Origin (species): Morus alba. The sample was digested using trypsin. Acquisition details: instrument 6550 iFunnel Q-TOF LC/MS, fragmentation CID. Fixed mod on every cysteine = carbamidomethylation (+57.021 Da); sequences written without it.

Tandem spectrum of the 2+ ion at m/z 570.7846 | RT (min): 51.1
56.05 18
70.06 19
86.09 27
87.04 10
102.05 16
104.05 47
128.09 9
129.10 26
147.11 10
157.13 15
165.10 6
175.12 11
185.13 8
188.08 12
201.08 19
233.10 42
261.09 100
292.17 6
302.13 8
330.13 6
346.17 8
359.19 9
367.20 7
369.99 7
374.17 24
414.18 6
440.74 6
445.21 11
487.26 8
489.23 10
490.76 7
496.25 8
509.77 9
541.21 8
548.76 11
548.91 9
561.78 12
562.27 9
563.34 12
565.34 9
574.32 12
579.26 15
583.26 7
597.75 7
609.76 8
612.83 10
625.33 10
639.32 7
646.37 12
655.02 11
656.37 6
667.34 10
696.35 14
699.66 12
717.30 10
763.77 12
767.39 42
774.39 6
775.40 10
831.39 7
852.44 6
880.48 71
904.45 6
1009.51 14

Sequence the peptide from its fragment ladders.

For the precursor at m/z 570.7846 in charge state 2+, the neutral mass is 1139.555 Da.

y ladder as read from the C-terminus, with water plus a proton (19.018) as the base:
y1 147.11: +128.09 = K
y? 625.33: +478.22 = a gap, not read here
y? 696.35: +71.02 = A
y? 767.39: +71.04 = A
y? 880.48: +113.09 = L/I
y? 1009.51: +129.03 = E
What is left from the last y ion to MH+: 131.05 = M

b ions: N-terminus first, starting mass one proton (1.007):
b2 261.09: +260.08 = a mass that would fit E + M
b3 374.17: +113.08 = L/I
b4 445.21: +71.04 = A
b? 831.39: +386.18 = a gap, not read here
The whole peptide (MH+ - H2O) lies 291.16 above the last b ion, matching a mass that would fit K + Y

Joining the ladders at b 831.39 and y 625.33: 315.15 = a gap, not read here
Joining the ladders at b 831.39 and y 147.11: 163.07 = Y

The steps fix MELAA{315.15}YK, where a mass stands for residues that they leave open. L is written for L/I.

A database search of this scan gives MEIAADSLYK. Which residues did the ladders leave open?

DSL weighs 315.143, for the gap of 315.15.
Peptide mass: 1139.553 Da (calculated).

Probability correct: 99%
Assignments: 86.09: L/I immonium | 104.05: M immonium | 129.10: y1-H2O | 147.11: y1 | 157.13: IA-CO internal | 185.13: IA internal | 233.10: a2 | 261.09: b2 | 346.17: a3 | 374.17: b3 | 440.74: y8^2+ | 445.21: b4 | 496.25: y9-H2O^2+ | 561.78: precursor-H2O^2+ | 562.27: precursor-NH3^2+ | 625.33: y5 | 696.35: y6 | 767.39: y7 | 831.39: b8 | 880.48: y8 | 1009.51: y9